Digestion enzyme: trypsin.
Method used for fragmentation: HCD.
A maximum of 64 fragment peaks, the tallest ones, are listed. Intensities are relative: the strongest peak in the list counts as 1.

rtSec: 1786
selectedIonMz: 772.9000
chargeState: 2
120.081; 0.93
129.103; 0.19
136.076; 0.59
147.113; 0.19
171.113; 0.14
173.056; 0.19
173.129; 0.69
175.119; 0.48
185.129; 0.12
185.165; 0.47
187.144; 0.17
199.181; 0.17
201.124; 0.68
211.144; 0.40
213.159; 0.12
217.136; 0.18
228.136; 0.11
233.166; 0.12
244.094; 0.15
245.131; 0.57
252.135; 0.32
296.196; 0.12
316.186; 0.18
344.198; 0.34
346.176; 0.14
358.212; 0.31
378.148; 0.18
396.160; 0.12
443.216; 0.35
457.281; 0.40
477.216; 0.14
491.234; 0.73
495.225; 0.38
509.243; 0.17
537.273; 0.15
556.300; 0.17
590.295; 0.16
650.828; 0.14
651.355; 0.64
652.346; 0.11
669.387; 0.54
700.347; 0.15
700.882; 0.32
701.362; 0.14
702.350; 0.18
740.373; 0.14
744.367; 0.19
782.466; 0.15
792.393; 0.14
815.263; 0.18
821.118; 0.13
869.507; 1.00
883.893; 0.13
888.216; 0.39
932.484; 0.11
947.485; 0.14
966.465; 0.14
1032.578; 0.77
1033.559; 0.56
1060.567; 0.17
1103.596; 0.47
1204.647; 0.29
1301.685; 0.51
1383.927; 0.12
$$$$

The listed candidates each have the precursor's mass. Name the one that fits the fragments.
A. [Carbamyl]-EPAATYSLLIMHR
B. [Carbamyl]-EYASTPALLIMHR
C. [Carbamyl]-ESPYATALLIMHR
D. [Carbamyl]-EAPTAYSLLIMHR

D = [Carbamyl]-EAPTAYSLLIMHR. The matched b and y ions number 9 for A, 6 for B, 6 for C and 13 for D.

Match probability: 0.99
Annotation: [(136.076, "Imm-Y"), (173.056, "b1"), (175.119, "y1"), (244.094, "b2"), (443.216, "y3"), (495.225, "b5-H2O"), (556.300, "y4"), (651.355, "y11++"), (669.387, "y5"), (782.466, "y6"), (869.507, "y7"), (1032.578, "y8"), (1103.596, "y9"), (1204.647, "y10"), (1301.685, "y11")]